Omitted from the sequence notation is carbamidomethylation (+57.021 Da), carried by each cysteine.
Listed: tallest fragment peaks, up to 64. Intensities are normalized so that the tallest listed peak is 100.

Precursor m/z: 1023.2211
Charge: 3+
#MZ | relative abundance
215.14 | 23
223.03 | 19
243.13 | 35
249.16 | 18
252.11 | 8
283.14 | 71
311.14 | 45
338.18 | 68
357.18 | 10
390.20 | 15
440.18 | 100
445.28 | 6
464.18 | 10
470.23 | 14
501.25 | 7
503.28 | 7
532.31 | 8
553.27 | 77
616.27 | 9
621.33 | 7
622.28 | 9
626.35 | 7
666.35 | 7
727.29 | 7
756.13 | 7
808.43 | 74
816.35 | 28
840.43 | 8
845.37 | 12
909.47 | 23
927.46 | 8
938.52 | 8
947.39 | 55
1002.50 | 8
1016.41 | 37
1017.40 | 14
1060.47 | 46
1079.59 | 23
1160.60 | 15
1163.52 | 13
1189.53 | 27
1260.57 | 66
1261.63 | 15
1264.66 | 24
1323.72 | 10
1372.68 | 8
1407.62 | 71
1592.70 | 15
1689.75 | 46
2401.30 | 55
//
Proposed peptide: YFELLPITDKANVVSLNAGLTPLQHADK (90%)
Elemental formula: C140H223N35O42 | Calculated monoisotopic mass: 3066.6390 Da | Bond coverage: 9 of 27 | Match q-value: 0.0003 | Taxon: Nitrososphaera viennensis | Precursor neutral mass: 3066.641 Da | Residues the ladder does not order: Y1-F2, P6-L16, N17-A18, G19-L20, P22-Q24, H25-K28
Explained peaks:
| m/z | ion |
|---|---|
| 470.23 | y4 |
| 808.43 | y7 |
| 909.47 | y8 |
| 1079.59 | y10 |
| 1264.66 | y12 |
| 311.14 | b2 |
| 440.18 | b3 |
| 553.27 | b4 |
| 666.35 | b5 |
| 283.14 | a2 |
| 390.20 | int. FEL |
| 503.28 | int. FELL |
| 626.35 | int. PITDKA |

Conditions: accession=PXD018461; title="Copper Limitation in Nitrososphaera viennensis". organism=Nitrososphaera viennensis EN76. Cleaved with trypsin. Which instrument? Q Exactive Plus. These are deconvoluted peaks, so an ion of higher charge, the precursor included, can appear at its 1+ m/z.